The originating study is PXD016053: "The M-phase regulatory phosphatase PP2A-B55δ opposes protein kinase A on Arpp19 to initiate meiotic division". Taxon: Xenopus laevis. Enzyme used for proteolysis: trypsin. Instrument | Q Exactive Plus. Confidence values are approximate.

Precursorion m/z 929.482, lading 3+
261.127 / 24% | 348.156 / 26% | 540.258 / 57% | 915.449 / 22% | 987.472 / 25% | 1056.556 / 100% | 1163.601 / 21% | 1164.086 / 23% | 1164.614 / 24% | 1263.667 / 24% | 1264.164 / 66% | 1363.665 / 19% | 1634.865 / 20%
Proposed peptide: IM[Oxidation]SIVDPNRLGLVTFQAFIDFMSR [90%]
Matched intensity: 75% | Cleavages seen: 6 of 23 | Observed mass: 2785.424 Da | Order not fixed by the main ion series: I1-M2, V5-D6, P7-A17, F18-D20, F21-R24
Peak assignments:
261.127,b2+
348.156,b3+
540.258,y4+
915.449,y7+
1056.556,y18++
1163.601,y20++
1263.667,y22++
1264.164,y22++ isotope